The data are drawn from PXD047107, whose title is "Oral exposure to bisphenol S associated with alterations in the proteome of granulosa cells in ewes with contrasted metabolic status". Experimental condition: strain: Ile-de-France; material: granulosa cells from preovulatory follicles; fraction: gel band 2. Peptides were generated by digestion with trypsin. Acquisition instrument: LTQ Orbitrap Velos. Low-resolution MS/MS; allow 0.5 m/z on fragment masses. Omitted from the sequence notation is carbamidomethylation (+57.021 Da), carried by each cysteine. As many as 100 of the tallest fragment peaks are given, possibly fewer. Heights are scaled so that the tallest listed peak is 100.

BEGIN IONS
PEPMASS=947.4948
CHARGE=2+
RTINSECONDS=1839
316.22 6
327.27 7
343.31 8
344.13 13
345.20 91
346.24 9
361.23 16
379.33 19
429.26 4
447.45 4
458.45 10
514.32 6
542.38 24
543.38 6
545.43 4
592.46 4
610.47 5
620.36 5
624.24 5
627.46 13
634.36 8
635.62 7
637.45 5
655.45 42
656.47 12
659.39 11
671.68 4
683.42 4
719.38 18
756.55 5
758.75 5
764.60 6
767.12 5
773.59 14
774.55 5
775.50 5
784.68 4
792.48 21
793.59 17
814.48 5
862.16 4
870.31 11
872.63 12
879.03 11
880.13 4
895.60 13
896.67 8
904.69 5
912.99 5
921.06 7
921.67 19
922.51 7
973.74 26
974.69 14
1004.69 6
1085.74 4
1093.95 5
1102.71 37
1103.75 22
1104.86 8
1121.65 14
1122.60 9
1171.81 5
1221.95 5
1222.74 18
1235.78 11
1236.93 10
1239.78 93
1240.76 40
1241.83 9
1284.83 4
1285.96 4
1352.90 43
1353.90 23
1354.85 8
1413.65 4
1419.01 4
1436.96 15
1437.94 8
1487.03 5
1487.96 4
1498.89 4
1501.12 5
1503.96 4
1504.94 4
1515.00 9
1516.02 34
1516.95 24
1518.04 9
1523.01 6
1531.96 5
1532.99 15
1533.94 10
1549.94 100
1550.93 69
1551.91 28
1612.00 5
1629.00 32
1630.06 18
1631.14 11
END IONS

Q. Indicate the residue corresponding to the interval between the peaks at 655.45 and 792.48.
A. The step is 137.03; histidine (H) has residue mass 137.06 and matches it.

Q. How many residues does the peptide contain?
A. The peptide has 16 residues.

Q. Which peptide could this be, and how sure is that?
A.
1) HQLYIHETVNSNIPTK (99%)

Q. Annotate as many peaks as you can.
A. {"1549.94": "b13", "1239.78": "y11", "345.20": "y3", "1550.93": "b13 13C", "1352.90": "y12", "655.45": "b5", "1240.76": "y11 13C", "1102.71": "y10", "1516.02": "y13", "1629.00": "y14", "973.74": "y9", "1516.95": "y13 13C", "542.38": "b4", "1353.90": "y12 13C", "1103.75": "y10 13C", "792.48": "b6", "921.67": "b7", "379.33": "b3", "1222.74": "y11-NH3", "1630.06": "y14 13C", "1436.96": "b12", "974.69": "y9 13C", "773.59": "y7", "1121.65": "b9", "627.46": "a5", "872.63": "y8", "656.47": "b5 13C", "1235.78": "b10", "659.39": "y6", "879.03": "y15²⁺", "458.45": "y4", "1236.93": "b10 13C", "1122.60": "b9 13C", "1437.94": "b12 13C", "922.51": "b7 13C", "327.27": "y3-H2O", "514.32": "a4", "764.60": "a6", "543.38": "b4 13C", "1004.69": "b8-H2O", "1531.96": "b13-H2O", "904.69": "b7-NH3", "756.55": "y7-NH3", "1612.00": "y14-NH3", "637.45": "b5-H2O", "1085.74": "y10-NH3", "1498.89": "y13-NH3"}

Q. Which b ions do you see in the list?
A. b3, b4, b5, b6, b7, b9, b10, b12 and b13.

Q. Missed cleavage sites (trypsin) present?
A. Missed cleavages: none.

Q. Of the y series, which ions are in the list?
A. y3, y4, y6, y7, y8, y9, y10, y11, y12, y13, y14 and y15.